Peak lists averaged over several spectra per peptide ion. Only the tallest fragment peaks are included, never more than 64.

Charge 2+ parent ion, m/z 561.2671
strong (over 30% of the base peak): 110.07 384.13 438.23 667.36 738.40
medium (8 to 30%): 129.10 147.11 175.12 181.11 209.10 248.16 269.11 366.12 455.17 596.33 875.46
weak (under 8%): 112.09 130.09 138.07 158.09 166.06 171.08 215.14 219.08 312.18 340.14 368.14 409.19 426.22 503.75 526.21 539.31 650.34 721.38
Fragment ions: y1 +R (175.12); y2 +H (312.18); y3 +N (426.22); y4 +I (539.31); y5 +G (596.33); y6 +A (667.36); y7 +A (738.40); y8 +H (875.46); y8^2 (438.23); y9^2 +M (503.75); b3 +DMH (384.13); b4 +A (455.17); b5 +A (526.21); y1-17 (158.09); y3-17 (409.19); y6-17 (650.34); y7-17 (721.38); b3-18 (366.12); a2 (219.08); internal HA-28 (181.11); internal HA (209.10); internal MH (269.11); internal MHA (340.14); immonium H (110.07); immonium R-17 (112.09)
Interpretation: DMHAAGINHR - 0.99
Modified residues: none; Elemental formula: C45H72N18O14S; Intensity explained: 88%; Cleavages seen: 9 of 9; Order taken from the database: none

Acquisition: Sample source (organism): Escherichia coli. Fragmented by HCD.